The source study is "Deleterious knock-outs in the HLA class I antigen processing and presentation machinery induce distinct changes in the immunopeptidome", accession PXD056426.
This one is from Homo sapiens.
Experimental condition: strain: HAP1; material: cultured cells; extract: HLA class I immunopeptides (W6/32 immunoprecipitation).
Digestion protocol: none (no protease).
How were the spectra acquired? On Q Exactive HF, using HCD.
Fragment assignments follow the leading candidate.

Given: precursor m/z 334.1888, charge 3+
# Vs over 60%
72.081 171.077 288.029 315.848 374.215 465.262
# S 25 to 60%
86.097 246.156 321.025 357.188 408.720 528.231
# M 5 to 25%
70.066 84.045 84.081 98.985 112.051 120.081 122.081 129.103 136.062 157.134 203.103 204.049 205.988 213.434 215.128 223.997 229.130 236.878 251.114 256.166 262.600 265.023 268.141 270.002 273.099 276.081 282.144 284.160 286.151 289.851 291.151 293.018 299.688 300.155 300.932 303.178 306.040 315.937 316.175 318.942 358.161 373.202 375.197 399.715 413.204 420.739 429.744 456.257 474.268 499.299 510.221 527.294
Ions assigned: 246.16 is y2 | 375.20 is y3 | 474.27 is y4 | 408.72 is y7(2+) | 465.26 is y8(2+) | 527.29 is b5 | 456.26 is b8(2+) | 229.13 is y2-17 | 357.19 is y3-18 | 399.72 is y7-18(2+) | 157.13 is a2 | 499.30 is a5 | 358.16 is EVE internal | 72.08 is immonium V | 84.05 is immonium E-18 | 86.10 is immonium L/I
Peptide call: ALRGEVERA
Confidence: confident, 99%
Error: -1.6 ppm
Organism: Homo sapiens
Observed mass: 999.545 Da